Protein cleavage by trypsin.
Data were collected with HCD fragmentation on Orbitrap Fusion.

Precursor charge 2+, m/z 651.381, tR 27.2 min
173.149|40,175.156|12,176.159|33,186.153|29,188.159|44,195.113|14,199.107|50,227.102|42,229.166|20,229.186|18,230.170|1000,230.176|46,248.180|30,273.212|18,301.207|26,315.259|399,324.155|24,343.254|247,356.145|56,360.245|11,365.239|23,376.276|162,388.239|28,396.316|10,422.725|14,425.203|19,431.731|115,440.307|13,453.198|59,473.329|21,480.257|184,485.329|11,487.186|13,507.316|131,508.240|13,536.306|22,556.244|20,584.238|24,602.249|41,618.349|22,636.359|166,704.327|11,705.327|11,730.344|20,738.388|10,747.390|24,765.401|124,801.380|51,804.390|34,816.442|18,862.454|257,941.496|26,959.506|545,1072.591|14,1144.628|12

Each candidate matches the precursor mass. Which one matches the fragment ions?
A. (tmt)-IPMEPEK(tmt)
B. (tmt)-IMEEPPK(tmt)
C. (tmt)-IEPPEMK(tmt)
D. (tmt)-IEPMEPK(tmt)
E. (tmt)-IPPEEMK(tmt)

E, that is, (tmt)-IPPEEMK(tmt). b and y ions matched: 7 for A, 5 for B, 6 for C, 5 for D and 10 for E.

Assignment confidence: 99%
Explained peaks: 195.113 int(PP), 199.107 int(PE-CO), 227.102 int(PE), 230.170 cleaved tag, 315.259 a_1, 324.155 int(PPE), 343.254 b_1, 356.145 int(PEE), 376.276 y_1, 422.725 y_5-H2O^2, 431.731 y_5^2, 440.307 b_2, 453.198 int(PPEE), 480.257 y_6^2, 487.186 int(PEEM), 507.316 y_2, 584.238 int(PPEEM), 618.349 y_3-H2O, 636.359 y_3, 747.390 y_4-H2O, 765.401 y_4, 862.454 y_5, 941.496 y_6-H2O, 959.506 y_6